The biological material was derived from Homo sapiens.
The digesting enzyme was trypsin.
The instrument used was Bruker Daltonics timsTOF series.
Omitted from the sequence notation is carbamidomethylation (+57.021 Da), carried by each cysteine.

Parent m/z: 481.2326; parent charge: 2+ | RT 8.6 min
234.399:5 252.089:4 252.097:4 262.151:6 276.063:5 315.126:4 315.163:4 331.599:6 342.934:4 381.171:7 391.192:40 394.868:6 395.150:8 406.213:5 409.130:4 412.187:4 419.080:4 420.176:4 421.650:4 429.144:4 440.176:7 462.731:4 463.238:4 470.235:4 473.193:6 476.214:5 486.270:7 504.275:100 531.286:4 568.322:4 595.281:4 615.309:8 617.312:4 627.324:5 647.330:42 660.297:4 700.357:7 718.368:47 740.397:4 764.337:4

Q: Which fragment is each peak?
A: [(262.151, "y2+ +SR"), (391.192, "y3+ +E"), (504.275, "y4+ +L"), (647.330, "y5+ +E[Methyl]"), (718.368, "y6+ +A"), (315.126, "b3+ +ENA"), (486.270, "y4-H2O+"), (315.163, "y5-H2O++"), (700.357, "y6-H2O+"), (440.176, "b4-H2O+")]

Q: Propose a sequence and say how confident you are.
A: ENAE[Methyl]LESR 90%

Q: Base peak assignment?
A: Ion: y4+. m/z: 504.275. Corresponds to the last 4 residues (LESR), charge 1+.